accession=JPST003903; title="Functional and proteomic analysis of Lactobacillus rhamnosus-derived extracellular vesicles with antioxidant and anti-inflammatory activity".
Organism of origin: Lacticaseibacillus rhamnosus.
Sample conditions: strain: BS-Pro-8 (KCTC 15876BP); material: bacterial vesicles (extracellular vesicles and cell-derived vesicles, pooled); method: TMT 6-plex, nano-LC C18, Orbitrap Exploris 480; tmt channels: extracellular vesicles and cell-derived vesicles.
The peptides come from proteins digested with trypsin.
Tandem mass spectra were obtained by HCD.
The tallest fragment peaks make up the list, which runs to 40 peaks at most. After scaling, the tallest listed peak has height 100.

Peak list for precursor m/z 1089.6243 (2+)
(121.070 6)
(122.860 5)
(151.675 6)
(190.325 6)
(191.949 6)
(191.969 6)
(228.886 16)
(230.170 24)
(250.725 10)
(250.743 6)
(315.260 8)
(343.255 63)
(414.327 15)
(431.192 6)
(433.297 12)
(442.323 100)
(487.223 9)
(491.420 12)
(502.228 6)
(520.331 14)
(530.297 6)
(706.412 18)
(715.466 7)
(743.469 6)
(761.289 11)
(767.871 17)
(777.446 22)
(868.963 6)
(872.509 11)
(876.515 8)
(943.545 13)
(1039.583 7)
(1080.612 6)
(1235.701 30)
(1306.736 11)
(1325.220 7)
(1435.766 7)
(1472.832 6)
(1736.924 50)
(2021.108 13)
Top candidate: [TMT6plex]-LVPGFEAPVYVAWSGK[TMT6plex] (prob. 0.99)
Elemental formula: C100[13C]8H162N20[15N]2O25
Share of listed intensity explained: 76%
Bonds covered: 11 of 15
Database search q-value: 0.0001
Taxon: Lacticaseibacillus rhamnosus
Precursor neutral mass: 2177.234 Da
Order not shown by the fragments: P3-F5, P8-V9, G15-K16
Annotation:
y(2)	433.30
y(3)	520.33
y(4)	706.41
y(5)	777.45
y(6)	876.52
y(7)	1039.58
y(9)	1235.70
y(10)	1306.74
y(14)	1736.92
y(14)(2+)	868.96
b(1)	343.26
b(2)	442.32
b(5)	743.47
b(6)	872.51
b(7)	943.55
b(12)	1472.83
a(1)	315.26
a(2)	414.33
a(5)	715.47
precursor-18(2+)	1080.61
internal-PGFE	431.19
internal-PGFEA	502.23
internal-PVYVA	530.30
whole tag	230.17